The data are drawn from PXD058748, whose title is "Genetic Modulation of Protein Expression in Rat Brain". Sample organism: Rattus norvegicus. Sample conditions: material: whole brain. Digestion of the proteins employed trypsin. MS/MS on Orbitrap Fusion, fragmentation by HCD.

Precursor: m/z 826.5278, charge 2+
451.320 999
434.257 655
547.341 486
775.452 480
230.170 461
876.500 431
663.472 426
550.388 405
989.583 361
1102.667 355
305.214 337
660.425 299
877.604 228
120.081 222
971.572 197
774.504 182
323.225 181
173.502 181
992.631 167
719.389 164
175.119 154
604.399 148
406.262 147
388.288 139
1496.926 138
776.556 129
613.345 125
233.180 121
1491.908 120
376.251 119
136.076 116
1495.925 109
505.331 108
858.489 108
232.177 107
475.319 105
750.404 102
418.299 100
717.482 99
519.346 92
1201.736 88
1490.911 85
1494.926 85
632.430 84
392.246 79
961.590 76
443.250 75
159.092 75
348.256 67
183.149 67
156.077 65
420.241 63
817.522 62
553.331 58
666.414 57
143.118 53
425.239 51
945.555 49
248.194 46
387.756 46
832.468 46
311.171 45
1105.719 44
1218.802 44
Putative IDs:
1) [TMTpro]-ELIDTILVK[TMTpro] - 99%
Mods: a TMTpro tag on the N-terminus and a TMTpro tag on K9; Chemical formula: C64[13C]14H136N12[15N]4O21; Calculated mass: 1651.0417 Da; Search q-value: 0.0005; Measured neutral mass: 1651.041 Da
Assigned peaks:
451.320 999 y1
434.257 655 b1
547.341 486 b2
775.452 480 b4
230.170 461 unknown
876.500 431 b5
663.472 426 y3
550.388 405 y2
989.583 361 b6
1102.667 355 b7
305.214 337 intact tag
660.425 299 b3
877.604 228 y5
120.081 222 unknown
971.572 197 b6-H2O
774.504 182 unknown
323.225 181 unknown
173.502 181 unknown
992.631 167 y6
719.389 164 unknown
175.119 154 unknown
604.399 148 unknown
406.262 147 a1
388.288 139 unknown
1496.926 138 unknown
776.556 129 y4
613.345 125 unknown
233.180 121 unknown
1491.908 120 unknown
376.251 119 unknown
136.076 116 unknown
1495.925 109 unknown
505.331 108 unknown
858.489 108 b5-H2O
232.177 107 unknown
475.319 105 unknown
750.404 102 unknown
418.299 100 unknown
717.482 99 unknown
519.346 92 a2
1201.736 88 b8
1490.911 85 unknown
1494.926 85 unknown
632.430 84 a3
392.246 79 unknown
961.590 76 a6
443.250 75 int. LIDT
159.092 75 unknown
348.256 67 unknown
183.149 67 unknown
156.077 65 unknown
420.241 63 unknown
817.522 62 precursor-H2O 2+
553.331 58 unknown
666.414 57 unknown
143.118 53 unknown
425.239 51 unknown
945.555 49 unknown
248.194 46 unknown
387.756 46 unknown
832.468 46 unknown
311.171 45 unknown
1105.719 44 y7
1218.802 44 y8